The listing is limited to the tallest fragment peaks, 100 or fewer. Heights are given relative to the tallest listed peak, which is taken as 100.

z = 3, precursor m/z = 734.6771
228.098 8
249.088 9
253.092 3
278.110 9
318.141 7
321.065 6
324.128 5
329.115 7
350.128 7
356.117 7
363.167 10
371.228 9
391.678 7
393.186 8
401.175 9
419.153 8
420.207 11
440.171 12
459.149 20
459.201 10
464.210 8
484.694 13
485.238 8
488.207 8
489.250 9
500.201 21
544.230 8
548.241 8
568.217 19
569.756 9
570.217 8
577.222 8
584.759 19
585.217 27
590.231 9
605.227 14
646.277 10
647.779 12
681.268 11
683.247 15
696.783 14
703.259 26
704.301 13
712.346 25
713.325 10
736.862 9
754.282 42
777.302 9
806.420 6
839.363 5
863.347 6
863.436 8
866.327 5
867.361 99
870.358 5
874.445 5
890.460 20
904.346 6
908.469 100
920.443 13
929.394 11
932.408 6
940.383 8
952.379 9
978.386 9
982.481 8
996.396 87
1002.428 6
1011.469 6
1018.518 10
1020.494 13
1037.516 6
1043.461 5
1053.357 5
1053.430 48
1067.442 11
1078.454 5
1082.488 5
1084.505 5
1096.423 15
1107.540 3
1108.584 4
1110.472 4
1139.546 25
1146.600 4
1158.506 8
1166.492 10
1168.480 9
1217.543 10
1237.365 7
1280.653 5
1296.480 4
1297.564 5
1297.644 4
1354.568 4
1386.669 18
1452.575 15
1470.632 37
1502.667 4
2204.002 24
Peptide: DAHHYGWEVAQPVQHNWK [90%]
Formula: C101H136N30O27
From protein: Thioredoxin reductase 2, mitochondrial (Txnrd2, Q9JLT4)
Location: 109-126
Protein's organism: Mus musculus
Measured neutral mass: 2201.009 Da
Assignments: b3+ at 324.128, int. HYGW at 544.230, b11++ at 647.779, b6+ at 681.268, y5+ at 712.346, y7+ at 908.469, b8-H2O+ at 978.386, b8+ at 996.396, b10+ at 1166.492

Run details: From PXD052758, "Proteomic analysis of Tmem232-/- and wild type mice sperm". organism=Mus musculus. Experimental condition: material: sperm from caudal epididymis; time: 8 weeks old; multiplexed genotypes: Tmem232 knockout and wild type. Enzyme used for proteolysis: trypsin. Instrument | timsTOF Pro. Fragment peaks have been charge-reduced to 1+ wherever their charge could be determined.